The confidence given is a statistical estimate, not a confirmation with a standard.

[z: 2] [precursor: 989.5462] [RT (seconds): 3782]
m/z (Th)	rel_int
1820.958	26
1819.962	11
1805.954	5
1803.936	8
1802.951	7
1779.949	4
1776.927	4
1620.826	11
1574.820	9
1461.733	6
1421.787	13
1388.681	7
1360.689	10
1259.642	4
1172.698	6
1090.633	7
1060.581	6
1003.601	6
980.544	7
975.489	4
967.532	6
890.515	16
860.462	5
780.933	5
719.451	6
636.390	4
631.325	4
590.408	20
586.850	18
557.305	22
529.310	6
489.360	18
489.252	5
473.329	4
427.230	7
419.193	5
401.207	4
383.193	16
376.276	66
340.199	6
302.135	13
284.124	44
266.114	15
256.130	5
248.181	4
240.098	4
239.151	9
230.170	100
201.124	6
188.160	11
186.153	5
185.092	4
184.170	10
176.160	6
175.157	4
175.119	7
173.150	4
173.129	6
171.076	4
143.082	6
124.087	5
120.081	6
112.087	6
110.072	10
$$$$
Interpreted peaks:
112.087  R-NH3 immonium
120.081  F immonium
173.129  internal TV-CO
185.092  internal PS
201.124  internal TV
230.170  cleaved tag
284.124  b3-H2O
302.135  b3
376.276  y1
383.193  b4-H2O
401.207  b4
419.193  internal PSFS
489.360  y2
529.310  a5
557.305  b5
590.408  y3
719.451  y4
780.933  y12-NH3 2+
890.515  y6
975.489  b9
980.544  p-H2O 2+
1003.601  y7
1090.633  y8
1259.642  b12
1360.689  a13
1388.681  b13
1421.787  y11
Interpretation: [Acetyl]-ASTVRPSFSLGNETLK[TMT6plex]
Match probability: 0.99
Calculated mass: 1977.0734 Da | Bond coverage: 10 of 15 | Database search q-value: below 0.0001 | Neutral mass: 1977.078 Da | Order not shown by the fragments: A1-T3, P6-F8, G11-N12

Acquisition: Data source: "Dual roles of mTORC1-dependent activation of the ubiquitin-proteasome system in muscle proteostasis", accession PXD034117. This sample is of Mus musculus origin. The sample: material: skeletal muscle. The protease used was trypsin. Spectra from Q Exactive HF.